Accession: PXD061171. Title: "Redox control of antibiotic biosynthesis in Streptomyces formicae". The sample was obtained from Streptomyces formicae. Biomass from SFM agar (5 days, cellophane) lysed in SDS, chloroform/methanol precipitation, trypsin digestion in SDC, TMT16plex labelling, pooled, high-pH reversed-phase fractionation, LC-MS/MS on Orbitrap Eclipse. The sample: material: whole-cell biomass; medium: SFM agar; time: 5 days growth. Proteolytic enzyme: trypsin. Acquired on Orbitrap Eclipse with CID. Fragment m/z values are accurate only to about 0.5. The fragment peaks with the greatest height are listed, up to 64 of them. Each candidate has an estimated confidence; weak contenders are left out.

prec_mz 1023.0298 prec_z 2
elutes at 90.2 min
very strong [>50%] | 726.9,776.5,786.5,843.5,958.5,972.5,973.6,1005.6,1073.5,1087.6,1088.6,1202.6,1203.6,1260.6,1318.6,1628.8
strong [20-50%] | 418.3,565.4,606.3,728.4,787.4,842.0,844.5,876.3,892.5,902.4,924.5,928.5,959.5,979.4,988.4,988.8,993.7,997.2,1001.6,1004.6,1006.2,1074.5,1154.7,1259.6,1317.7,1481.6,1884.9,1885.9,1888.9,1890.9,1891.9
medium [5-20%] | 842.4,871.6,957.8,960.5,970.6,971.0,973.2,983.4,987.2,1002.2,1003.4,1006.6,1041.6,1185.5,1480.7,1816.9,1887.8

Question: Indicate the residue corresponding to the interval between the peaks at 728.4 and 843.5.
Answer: That is a gap of 115.1, so it matches aspartate (D) (residue mass 115.0).

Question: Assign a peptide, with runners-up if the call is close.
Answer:
- (+304.21)-LFYDDDADLSIIQGR - 99%

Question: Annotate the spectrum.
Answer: y7 at 786.5 | y9 at 972.5 | b4 at 843.5 | y11 at 1202.6 | y10 at 1087.6 | b5 at 958.5 | b6 at 1073.5 | b8 at 1259.6 | b4 isotope at 844.5 | b1 at 418.3 | y7 isotope at 787.4 | b2 at 565.4 | b3 at 728.4 | y12 at 1317.7 | y13 at 1480.7 | y11-NH3 at 1185.5

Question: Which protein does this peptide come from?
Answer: Ketol-acid reductoisomerase (NADP(+)) (ilvC, A0ABY3WLM2), residues 4 to 18.